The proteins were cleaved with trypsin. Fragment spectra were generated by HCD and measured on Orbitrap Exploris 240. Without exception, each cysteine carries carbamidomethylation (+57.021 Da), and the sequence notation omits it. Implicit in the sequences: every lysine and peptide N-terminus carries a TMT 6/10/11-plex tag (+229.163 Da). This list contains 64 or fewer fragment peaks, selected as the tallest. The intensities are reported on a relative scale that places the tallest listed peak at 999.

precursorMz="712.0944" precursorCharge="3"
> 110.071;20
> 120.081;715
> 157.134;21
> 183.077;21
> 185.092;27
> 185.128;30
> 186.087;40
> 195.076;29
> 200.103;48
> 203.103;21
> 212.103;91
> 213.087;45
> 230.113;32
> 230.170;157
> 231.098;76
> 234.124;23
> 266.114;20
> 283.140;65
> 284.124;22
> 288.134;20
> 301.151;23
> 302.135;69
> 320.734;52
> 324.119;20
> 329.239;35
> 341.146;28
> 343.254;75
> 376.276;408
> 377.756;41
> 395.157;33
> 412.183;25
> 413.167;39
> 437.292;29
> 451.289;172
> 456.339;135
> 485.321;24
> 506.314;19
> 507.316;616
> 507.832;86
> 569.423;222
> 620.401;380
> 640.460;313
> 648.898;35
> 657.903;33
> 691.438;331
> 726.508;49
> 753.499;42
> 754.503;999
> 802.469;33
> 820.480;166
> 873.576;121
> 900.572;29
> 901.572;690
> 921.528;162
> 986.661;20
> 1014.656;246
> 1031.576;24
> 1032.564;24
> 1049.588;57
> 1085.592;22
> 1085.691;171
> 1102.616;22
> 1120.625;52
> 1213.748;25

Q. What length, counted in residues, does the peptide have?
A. It has 15 residues.

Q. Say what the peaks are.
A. y1 +K 376.276, y2 +M 507.316, y3 +L 620.401, y4 +A 691.438, y5 +E 820.480, y6 +T 921.528, y7 +Q 1049.588, y8 +A 1120.625, b1 +I 343.254, b2 +L 456.339, b3 +L 569.423, b4 +A 640.460, b5 +N 754.503, b6 +F 901.572, b7 +L 1014.656, b8 +A 1085.691, b9 +Q 1213.748, y5-H2O 802.469, y7-H2O 1031.576, y7-NH3 1032.564, y8-H2O 1102.616, a5 726.508, a6 873.576, a7 986.661, internal-LA-CO 157.134, internal-LA 185.128, internal-AN 186.087, internal-AQ 200.103, internal-TE-CO 203.103, internal-QT-H2O 212.103, internal-TE-H2O 213.087, internal-QT 230.113, internal-TE 231.098, internal-AQT-H2O 283.140, internal-TEA-H2O 284.124, internal-AQT 301.151, internal-TEA 302.135, F immonium 120.081, intact tag 230.170

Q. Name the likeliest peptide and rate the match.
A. ILLANFLAQTEALMK
Confidence in the match: confident

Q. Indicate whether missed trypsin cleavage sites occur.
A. Count: 0.

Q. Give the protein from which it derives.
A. Glucose-6-phosphate isomerase (Gpi, P06745), residues 424 to 438 (shared; other genes: 1).

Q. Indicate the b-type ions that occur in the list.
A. b1, b2, b3, b4, b5, b6, b7, b8 and b9.

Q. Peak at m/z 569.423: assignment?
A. At m/z 569.423 the ion is b3, which denotes the first 3 residues (ILL), charge 1+.